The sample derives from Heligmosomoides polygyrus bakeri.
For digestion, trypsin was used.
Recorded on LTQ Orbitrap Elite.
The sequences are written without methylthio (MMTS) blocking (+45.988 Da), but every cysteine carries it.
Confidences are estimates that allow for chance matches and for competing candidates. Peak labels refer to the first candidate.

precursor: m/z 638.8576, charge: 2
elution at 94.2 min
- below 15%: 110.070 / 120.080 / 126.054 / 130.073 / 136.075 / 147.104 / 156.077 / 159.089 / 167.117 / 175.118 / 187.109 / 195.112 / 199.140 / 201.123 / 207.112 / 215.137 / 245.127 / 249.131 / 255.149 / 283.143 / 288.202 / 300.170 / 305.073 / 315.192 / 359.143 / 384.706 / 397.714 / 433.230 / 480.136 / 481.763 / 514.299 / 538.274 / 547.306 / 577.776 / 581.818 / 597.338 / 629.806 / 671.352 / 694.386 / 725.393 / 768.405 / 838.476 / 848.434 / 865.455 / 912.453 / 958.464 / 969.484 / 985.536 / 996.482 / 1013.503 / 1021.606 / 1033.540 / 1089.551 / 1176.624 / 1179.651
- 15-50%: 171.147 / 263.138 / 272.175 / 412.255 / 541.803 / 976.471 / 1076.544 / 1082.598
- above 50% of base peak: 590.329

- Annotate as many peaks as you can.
  y11++ at 590.329; y10 at 1082.598; y4 at 412.255; y10++ at 541.803; b8-NH3 at 848.434; b8 at 865.455; imm(F) at 120.080; b2 at 195.112; y11 at 1179.651; y8 at 838.476; y9 at 985.536; a2 at 167.117; y7 at 725.393; internal PFLQNA at 671.352; y2-NH3 at 201.123; y6 at 597.338; internal PF at 245.127; y11-NH3++ at 581.818

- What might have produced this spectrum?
  PPPFLQNAPPAK, 99%